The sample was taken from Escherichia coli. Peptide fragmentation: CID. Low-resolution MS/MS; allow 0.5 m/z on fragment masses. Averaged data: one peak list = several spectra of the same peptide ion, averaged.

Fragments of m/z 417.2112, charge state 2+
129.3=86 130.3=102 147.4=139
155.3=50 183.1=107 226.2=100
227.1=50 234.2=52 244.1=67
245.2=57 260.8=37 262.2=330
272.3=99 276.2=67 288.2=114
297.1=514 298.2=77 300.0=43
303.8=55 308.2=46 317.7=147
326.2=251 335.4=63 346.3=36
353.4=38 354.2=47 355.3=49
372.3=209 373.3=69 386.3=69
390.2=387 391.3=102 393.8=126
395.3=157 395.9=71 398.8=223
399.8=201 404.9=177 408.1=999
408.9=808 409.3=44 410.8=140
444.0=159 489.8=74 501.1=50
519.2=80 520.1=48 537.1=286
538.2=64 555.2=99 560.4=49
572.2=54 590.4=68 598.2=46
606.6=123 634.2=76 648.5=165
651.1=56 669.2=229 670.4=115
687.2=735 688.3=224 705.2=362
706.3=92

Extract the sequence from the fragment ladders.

For precursor m/z 417.2112 and charge 2+: neutral mass 832.408 Da.

Here is the y series, read from the C-terminus and starting from water plus a proton (19.018):
y2 262.2: +243.2 = maybe D + K/Q, or E + N, or G + W, or R + S; order not shown
y3 390.2: +128.0 = K/Q
y4 537.1: +146.9 = F
Subtracting the last y ion from MH+: 296.3 = a gap that this step does not resolve

In the b series, reading runs from the N-terminus and begins at a proton (1.007):
b ion 183.1: +182.1 = a gap that this step does not resolve
b ion 297.1: +114.0 = N
b ion 444.0: +146.9 = F
b ion 572.2: +128.2 = K/Q
b ion 687.2: +115.0 = D
Step from the final b ion to the whole peptide (MH+ - H2O): 128.2 = K/Q

That gives (182.1 Da)NF(K/Q)D(K/Q); these steps do not settle the rest.

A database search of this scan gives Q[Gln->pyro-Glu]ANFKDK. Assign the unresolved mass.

Q[Gln->pyro-Glu]A accounts for the 182.1 gap (calc. 182.069).
Total: 832.408 Da calculated, 832.408 Da from the precursor.

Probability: 98%
Explained peaks: y2 262.2, y3 390.2, y4 537.1, y5²⁺ 326.2, b2 183.1, b3 297.1, b4 444.0, b5 572.2, b6 687.2, y2-H2O 244.1, y4-H2O 519.2, y5-NH3 634.2, b5-NH3 555.2, b6-H2O 669.2, precursor-H2O²⁺ 408.1, y3 isotope 391.3, y4 isotope 538.2, b6 isotope 688.3